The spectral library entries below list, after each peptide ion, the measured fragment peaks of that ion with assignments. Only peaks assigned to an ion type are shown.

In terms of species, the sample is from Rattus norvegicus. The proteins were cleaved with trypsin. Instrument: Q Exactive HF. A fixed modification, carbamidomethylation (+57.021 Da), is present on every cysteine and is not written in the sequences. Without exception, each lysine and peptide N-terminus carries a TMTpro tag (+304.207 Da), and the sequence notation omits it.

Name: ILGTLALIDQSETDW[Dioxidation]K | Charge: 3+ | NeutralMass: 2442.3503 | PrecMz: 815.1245
# MZ,Abund %,ion
157.134,2,int LA-28
159.092,3,imm W
185.129,2,int LA
189.087,2,int SE-28
199.071,2,int SE-18
199.180,3,int LI-28
201.123,2,int ID-28
216.098,2,int QS
217.082,3,int SE
227.176,2,int LI
229.118,3,int ID
244.093,5,int DQ
305.215,8,cleaved tag
313.114,3,int DQS-18
331.125,2,int DQS
342.201,2,int LID
357.177,2,int IDQ
390.304,2,a1
418.299,13,b1
451.320,26,y1
531.383,8,b2
588.404,5,b3
652.363,5,y2-17
661.458,2,a4
669.389,19,y2
671.441,22,b4-18
689.452,47,b4
774.541,3,a5
784.417,19,y3
784.525,27,b5-18
802.536,46,b5
845.578,2,a6
855.562,2,b6-18
867.452,3,y4-18
873.573,100,b6
885.464,26,y4
958.663,2,a7
986.657,41,b7
996.496,4,y5-18
1014.507,14,y5
1083.526,5,y6-18
1099.741,8,b8
1101.539,17,y6
1211.587,3,y7-18
1212.570,4,y7-17
1214.769,8,b9
1229.598,3,y7
1326.612,5,y8-18
1344.623,11,y8
1457.708,3,y9
Posterior probability: 90%

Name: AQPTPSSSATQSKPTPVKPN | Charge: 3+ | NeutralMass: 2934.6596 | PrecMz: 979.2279
# MZ,Abund %,ion
230.114,4,y2
305.214,14,cleaved tag
348.257,4,a1
376.252,23,b1
476.315,6,a2
504.310,42,b2
530.363,6,int KP
629.430,10,int PVK
645.388,3,y3-17
662.416,13,y3
674.413,3,a4
702.411,21,b4
827.531,21,int PTPVK
841.511,7,y5-17
858.537,24,y5
886.501,4,b6
903.039,2,y11^2
959.590,3,y6
1039.582,5,b15^2
1056.637,30,y7
1060.559,4,b8
1131.598,4,b9
1232.646,4,b10
1360.704,6,b11
1447.736,5,b12
1488.941,6,y8
1558.951,2,y9-17
1575.972,6,y9
1704.030,2,y10
1852.041,13,a13
1862.024,11,b13-18
1880.037,46,b13
2060.127,2,b15-18
2078.146,2,b15
2217.239,4,y16-17
2234.262,9,y16
2246.262,3,a17
2274.258,11,b17
2415.342,6,y18-17
2432.368,13,y18
2543.401,6,y19-17
2560.421,2,y19
2678.563,5,a18
2706.561,31,b18
2935.665,100,precursor
Posterior probability: 99%

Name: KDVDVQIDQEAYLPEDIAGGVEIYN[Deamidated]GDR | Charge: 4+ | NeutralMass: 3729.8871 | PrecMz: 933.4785
# MZ,Abund %,ion
136.076,22,imm Y
175.119,6,y1
199.108,3,int PE-28
201.123,1,int ID-28
227.103,5,int PE
229.118,2,int ID
244.093,3,int DQ
258.108,3,int QE
305.215,1,cleaved tag
329.144,2,int QEA
342.130,23,int PED
347.167,21,y3
357.177,3,int QID
373.135,3,int DQE
444.175,1,int DQEA
445.167,1,y4-17
455.214,7,int LPED
462.194,9,y4
526.251,3,int PEDIA
608.231,1,y5-17
625.258,9,y5
737.517,1,b1
738.343,7,y6
852.543,5,b2
867.385,11,y7
951.612,3,b3
966.453,4,y8
1023.474,9,y9
1062.484,1,y10-18
1066.639,23,b4
1080.496,29,y10
1151.533,23,y11
1165.707,23,b5
1264.617,6,y12
1265.770,4,a6
1293.766,62,b6
1378.854,2,a7
1379.644,5,y13
1388.828,1,b7-18
1406.850,41,b7
1503.857,2,b8-18
1508.687,2,y14
1521.877,50,b8
1587.727,2,y15-18
1605.740,28,y15
1621.941,5,a9
1649.936,31,b9
1718.819,2,y16
1750.983,6,a10
1761.955,4,b10-17
1778.978,77,b10
1822.022,4,a11
1831.995,8,b11-18
1850.014,100,b11
1985.084,12,a12
1995.063,3,b12-18
2013.078,37,b12
2098.170,2,a13
2108.149,1,b13-18
2126.161,12,b13
Posterior probability: 99%

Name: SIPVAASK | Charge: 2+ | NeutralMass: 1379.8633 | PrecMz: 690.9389
# MZ,Abund %,ion
305.214,32,cleaved tag
364.252,4,a1
392.247,50,b1
451.320,33,y1
477.336,17,a2
487.320,11,b2-18
505.331,48,b2
538.352,21,y2
602.383,3,b3
609.389,17,y3
673.457,5,a4
680.427,25,y4
701.452,15,b4
772.489,14,b5
779.495,6,y5
843.526,10,b6
858.539,3,y6-18
876.549,80,y6
930.559,5,b7
989.632,8,y7
1380.872,100,precursor
Posterior probability: 99%